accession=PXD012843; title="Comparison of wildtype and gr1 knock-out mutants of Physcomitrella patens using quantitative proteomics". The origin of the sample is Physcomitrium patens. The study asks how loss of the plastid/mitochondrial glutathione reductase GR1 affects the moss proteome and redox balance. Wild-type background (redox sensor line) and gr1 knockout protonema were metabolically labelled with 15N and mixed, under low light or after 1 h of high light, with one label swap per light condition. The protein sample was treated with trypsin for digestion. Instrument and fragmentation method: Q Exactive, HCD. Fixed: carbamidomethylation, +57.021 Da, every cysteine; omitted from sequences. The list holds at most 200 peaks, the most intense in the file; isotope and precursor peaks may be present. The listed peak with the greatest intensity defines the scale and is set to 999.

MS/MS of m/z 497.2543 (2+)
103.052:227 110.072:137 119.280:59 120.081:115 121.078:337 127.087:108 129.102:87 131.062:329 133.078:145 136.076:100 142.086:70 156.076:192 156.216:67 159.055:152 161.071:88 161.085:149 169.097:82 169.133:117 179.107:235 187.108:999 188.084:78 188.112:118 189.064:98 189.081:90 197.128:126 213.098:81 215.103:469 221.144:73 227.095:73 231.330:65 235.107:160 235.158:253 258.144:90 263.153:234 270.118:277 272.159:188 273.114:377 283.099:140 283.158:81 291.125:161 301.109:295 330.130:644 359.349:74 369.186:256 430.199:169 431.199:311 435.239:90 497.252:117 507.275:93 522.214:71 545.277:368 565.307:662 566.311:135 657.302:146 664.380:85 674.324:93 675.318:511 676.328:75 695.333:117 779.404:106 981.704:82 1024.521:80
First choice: DVDVPVVGGH, confident
Mods: none; Error: +1.3 ppm; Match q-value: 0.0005; Stretches of unproven order: D1-V2, P5-V6
Labelled peaks: a2 187.108, y6 565.307, b3 330.130, b2 215.103, y3 270.118, y4 369.186, y1 156.076, immonium H 110.072, y6 iso1 566.311, a2 iso1 188.112, precursor 2+ 497.252, y8 779.404, y7 664.380, y6 2+ 283.158, y2 213.098